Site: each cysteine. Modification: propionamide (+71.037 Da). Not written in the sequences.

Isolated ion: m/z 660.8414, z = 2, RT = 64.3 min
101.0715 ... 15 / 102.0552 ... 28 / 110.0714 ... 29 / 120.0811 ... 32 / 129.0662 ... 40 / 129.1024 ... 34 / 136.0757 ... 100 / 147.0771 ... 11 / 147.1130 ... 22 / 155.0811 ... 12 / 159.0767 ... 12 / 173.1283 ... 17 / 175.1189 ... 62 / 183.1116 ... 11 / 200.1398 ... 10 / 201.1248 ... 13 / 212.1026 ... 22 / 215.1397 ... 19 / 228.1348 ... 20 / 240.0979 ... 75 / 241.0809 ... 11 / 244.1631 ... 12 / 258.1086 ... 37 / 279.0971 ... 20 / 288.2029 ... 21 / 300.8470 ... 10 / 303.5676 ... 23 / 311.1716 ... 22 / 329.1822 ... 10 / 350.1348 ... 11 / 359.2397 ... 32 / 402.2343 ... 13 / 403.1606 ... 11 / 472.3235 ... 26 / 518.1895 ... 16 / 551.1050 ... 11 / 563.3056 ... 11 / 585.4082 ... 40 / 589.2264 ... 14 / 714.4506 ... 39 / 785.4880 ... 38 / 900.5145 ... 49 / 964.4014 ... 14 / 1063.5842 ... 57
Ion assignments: 175.1189 is y1 +R | 288.2029 is y2 +L | 359.2397 is y3 +A | 472.3235 is y4 +L | 585.4082 is y5 +L | 714.4506 is y6 +E | 785.4880 is y7 +A | 900.5145 is y8 +D | 1063.5842 is y9 +Y | 258.1086 is b2 +EQ | 240.0979 is b2-H2O | 241.0809 is b2-NH3 | 403.1606 is b3-H2O | 518.1895 is b4-H2O | 589.2264 is b5-H2O | 102.0552 is a1 | 279.0971 is int YD | 350.1348 is int YDA | 101.0715 is immonium Q | 136.0757 is immonium Y
Proposed peptide: EQYDAELLALR (0.99)
Modified residues: none; Formula: C58H93N15O20; Calculated mass: 1319.6721 Da; Mass error: -2.9 ppm; Bond coverage: 9 of 10; Taxon: Bos taurus; Neutral mass: 1319.668 Da; Order not shown by the fragments: E1-Q2

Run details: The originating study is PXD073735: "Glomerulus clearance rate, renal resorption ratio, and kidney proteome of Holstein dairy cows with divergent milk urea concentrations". Species of origin: Bos taurus. Experimental condition: strain: German Holstein; material: kidney cortex and medulla; medium: total mixed ration, 15% crude protein. Proteolysis was carried out with trypsin. Mass spectrometer: Q Exactive HF.